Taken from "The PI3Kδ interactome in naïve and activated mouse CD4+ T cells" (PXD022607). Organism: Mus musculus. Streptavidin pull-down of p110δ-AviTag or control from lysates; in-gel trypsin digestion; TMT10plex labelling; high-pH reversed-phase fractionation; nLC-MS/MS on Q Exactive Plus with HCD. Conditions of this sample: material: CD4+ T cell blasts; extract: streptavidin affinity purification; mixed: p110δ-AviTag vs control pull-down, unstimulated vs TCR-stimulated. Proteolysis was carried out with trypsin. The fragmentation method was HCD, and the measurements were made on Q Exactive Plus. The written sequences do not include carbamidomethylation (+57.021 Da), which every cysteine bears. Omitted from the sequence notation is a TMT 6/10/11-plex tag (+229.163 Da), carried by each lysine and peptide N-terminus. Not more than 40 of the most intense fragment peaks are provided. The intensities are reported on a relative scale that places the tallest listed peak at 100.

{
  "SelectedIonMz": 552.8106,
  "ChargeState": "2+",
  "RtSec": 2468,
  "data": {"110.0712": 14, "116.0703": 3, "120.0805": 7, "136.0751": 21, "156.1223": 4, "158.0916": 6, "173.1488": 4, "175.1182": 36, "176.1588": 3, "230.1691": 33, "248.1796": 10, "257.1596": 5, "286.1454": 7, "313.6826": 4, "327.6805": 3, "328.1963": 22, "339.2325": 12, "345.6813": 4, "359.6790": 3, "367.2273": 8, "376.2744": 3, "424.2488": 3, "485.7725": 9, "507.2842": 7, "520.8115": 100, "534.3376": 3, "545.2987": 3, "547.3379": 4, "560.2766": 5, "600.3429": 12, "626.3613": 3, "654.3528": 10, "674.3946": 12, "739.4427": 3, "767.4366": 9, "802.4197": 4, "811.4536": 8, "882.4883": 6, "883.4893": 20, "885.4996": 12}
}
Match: HGM[Oxidation]FLVR (confident, 99%)
Elemental formula: C47[13C]4H82N13[15N]O11S | Theoretical neutral mass: 1103.6113 Da | Mass error: -4.2 ppm | Bonds covered: 5 of 6 | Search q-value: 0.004 | Protein: Crk-like protein (Crkl, P47941) | Location: 33-39 | Observed mass: 1103.607 Da
Fragment ions: 175.1182 is y1, 534.3376 is y4, 367.2273 is b1, 424.2488 is b2, 359.6790 is b4++, 158.0916 is y1-NH3, 257.1596 is y2-NH3, 674.3946 is y6-CH4SO, 507.2842 is b3-CH4SO, 654.3528 is b4-CH4SO, 767.4366 is b5-CH4SO, 339.2325 is a1, 520.8115 is p-CH4SO++, 110.0712 is immonium H, 120.0805 is immonium F, 230.1691 is intact tag